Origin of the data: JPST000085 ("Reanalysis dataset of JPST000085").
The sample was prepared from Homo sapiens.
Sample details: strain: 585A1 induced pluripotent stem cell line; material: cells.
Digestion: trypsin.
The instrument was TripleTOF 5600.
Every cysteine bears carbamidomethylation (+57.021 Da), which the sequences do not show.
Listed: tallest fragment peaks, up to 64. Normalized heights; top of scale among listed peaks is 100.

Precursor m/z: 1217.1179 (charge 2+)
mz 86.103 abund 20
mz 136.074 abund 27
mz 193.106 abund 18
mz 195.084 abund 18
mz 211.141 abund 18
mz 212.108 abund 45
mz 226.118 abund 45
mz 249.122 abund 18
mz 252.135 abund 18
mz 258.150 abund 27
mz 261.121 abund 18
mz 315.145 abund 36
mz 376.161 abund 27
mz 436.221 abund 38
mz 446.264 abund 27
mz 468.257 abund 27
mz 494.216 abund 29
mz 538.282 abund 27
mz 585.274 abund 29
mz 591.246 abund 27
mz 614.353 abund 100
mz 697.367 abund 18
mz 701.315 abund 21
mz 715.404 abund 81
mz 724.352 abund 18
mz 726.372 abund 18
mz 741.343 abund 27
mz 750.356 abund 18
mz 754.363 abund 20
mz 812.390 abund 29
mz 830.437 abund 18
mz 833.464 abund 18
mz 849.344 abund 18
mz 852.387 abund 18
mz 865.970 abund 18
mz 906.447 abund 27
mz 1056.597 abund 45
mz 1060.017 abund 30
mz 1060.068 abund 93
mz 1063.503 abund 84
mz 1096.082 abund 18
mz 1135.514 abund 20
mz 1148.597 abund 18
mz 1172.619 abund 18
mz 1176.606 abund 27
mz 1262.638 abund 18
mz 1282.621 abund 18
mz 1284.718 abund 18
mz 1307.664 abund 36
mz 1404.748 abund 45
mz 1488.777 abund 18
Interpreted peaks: {"226.118": "int(PAG)", "252.135": "int(PPG)", "258.150": "y2-H2O+", "315.145": "b3+", "436.221": "int(PPGPS)", "446.264": "y4+", "614.353": "y6+", "715.404": "y7+", "750.356": "b8+", "830.437": "y8+", "1056.597": "y10+", "1060.068": "y22++", "1262.638": "b14+", "1284.718": "y12+"}
Top hit: GWAPPGPSPSSGALDLLDTPAGLEK, 90%
Modified residues: none
Calculated monoisotopic mass: 2432.2224 Da
Precursor mass error: -0.5 ppm
Explained intensity: 38%
Bonds covered: 9 of 24
Organism: Homo sapiens
Observed mass: 2432.221 Da